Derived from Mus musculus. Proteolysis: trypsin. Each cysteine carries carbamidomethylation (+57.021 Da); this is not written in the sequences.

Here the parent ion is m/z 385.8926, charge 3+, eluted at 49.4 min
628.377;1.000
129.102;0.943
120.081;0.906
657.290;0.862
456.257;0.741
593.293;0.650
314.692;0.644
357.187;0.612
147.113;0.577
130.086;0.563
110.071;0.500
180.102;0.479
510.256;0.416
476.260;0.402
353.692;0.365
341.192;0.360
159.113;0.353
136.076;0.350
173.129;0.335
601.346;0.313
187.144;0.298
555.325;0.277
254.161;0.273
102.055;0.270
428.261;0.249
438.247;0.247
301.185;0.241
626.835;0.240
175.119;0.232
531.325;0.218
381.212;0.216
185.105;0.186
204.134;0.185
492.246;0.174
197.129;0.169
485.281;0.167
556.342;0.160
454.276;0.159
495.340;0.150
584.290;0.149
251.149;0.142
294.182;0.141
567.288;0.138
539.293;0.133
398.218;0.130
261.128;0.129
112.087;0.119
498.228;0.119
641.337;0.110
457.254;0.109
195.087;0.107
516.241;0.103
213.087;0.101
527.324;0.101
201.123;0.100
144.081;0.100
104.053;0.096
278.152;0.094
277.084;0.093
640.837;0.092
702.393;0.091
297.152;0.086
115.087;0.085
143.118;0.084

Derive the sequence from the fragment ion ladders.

The precursor at m/z 385.8926 with charge 3+ has a neutral mass of 1154.656 Da.

y series read C-terminus first; origin at water plus a proton (19.018):
y1 147.113: +128.095 = K
y2 204.134: +57.021 = G
y3 341.192: +137.058 = H
y4 454.276: +113.084 = L/I
y5 601.346: +147.070 = F
Last y ion to whole peptide (MH+): 554.32 = a gap (residues unknown)

Stepping through the b ions from the N-terminus, beginning from a proton (1.007):
b 357.187: +356.180 = a gap (residues unknown)
b 456.257: +99.070 = V
b 555.325: +99.068 = V
b 702.393: +147.068 = F

What the steps support is (356.180 Da)VVFLHGK; they leave the rest open. Any L could be I.

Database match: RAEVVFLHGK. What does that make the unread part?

- RAE: calculated 356.181, observed 356.180
The whole peptide comes to 1154.656 Da, against 1154.656 measured.

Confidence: confident
Peak assignments:
* 102.055 = Imm-E
* 110.071 = Imm-H
* 112.087 = Imm-R-NH3
* 120.081 = Imm-F
* 129.102 = y1-H2O
* 130.086 = y1-NH3
* 147.113 = y1
* 204.134 = y2
* 341.192 = y3
* 357.187 = b3
* 398.218 = internal FLH
* 428.261 = a4
* 438.247 = b4-H2O
* 454.276 = y4
* 456.257 = b4
* 555.325 = b5
* 601.346 = y5
* 702.393 = b6